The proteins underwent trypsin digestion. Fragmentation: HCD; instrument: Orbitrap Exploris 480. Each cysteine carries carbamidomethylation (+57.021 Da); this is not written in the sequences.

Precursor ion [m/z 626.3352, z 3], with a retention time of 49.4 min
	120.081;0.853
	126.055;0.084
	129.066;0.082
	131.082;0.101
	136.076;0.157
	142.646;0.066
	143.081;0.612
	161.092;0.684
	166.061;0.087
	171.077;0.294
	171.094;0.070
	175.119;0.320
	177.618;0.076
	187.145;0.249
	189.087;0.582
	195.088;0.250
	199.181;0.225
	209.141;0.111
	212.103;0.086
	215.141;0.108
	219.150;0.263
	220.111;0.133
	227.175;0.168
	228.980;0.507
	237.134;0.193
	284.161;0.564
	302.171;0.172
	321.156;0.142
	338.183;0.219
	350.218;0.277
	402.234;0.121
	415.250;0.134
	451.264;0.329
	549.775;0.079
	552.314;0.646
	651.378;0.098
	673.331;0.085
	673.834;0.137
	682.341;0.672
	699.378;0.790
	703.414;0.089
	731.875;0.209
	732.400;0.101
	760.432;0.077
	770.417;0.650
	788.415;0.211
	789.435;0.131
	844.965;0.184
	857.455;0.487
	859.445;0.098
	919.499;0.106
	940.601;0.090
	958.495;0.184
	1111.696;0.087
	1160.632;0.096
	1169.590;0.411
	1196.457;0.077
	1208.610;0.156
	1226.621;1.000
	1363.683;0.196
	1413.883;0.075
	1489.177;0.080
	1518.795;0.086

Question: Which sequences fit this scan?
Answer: STLIVHGPNTSAFTLYR
Est. probability: 99%

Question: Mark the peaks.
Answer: 1226.62 y11, 120.08 F immonium, 699.38 y5, 161.09 a2, 682.34 y12²⁺, 770.42 y6, 552.31 y4, 189.09 b2, 284.16 b3-H2O, 857.46 y7, 1169.59 y10, 451.26 y3, 175.12 y1, 171.08 b2-H2O, 350.22 int. IVH, 195.09 int. HG, 187.15 int. TL-CO, 199.18 int. LI-CO, 338.18 y2, 788.42 y14²⁺, 731.88 y13²⁺, 1363.68 y12, 237.13 int. VH, 844.97 y15²⁺, 958.50 y8, 302.17 b3, 227.18 int. LI, 136.08 Y immonium, 1208.61 y11-H2O, 321.16 y2-NH3, 673.83 y12-NH3²⁺, 415.25 b4, 209.14 int. VH-CO, 215.14 int. TL, 919.50 b9, 651.38 b6, 212.10 int. PN, 673.33 y12-H2O²⁺

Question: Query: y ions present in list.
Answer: y1, y2, y3, y4, y5, y6, y7, y8, y10, y11, y12, y13, y14 and y15.

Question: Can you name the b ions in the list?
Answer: b2, b3, b4, b6 and b9.